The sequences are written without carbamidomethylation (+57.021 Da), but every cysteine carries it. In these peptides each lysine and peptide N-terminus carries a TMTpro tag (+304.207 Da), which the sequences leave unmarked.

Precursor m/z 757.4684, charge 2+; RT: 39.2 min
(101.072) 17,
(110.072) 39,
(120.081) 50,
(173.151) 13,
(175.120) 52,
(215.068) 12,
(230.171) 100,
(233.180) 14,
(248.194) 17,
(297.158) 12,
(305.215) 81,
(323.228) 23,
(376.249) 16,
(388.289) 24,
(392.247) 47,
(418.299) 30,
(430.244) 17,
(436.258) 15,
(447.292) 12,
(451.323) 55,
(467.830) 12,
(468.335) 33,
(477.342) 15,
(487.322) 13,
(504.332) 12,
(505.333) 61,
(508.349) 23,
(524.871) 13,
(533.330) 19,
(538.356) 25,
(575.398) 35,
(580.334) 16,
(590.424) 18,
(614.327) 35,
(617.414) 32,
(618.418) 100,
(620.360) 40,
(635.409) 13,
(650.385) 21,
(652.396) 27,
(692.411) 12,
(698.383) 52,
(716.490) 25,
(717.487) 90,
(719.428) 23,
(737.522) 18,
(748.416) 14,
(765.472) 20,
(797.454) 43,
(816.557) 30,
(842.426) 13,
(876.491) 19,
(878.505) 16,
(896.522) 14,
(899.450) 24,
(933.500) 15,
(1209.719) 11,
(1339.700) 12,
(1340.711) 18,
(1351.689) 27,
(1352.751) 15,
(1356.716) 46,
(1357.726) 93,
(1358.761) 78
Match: SLLVVCSK (99%)
Formula: C55[13C]14H122N12[15N]4O18S
Intensity explained: 34%
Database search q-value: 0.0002
Protein match: WD repeat-containing protein 7 (Wdr7, Q920I9)
Position in protein: 229-236
Precursor neutral mass: 1512.922 Da
Order taken from the database: none
Fragment ions: 451.323 y1, 538.356 y2, 698.383 y3, 797.454 y4, 896.522 y5, 392.247 b1, 505.333 b2, 618.418 b3, 717.487 b4, 816.557 b5, 878.505 y5-H2O, 487.322 b2-H2O, 477.342 a2, 590.424 a3, 305.215 whole tag

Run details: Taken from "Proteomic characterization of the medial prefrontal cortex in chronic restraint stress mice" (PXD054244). The sample under study is from Mus musculus. Sample conditions: material: medial prefrontal cortex. Protease for the digest: trypsin. The peptides were measured on Orbitrap Fusion Lumos.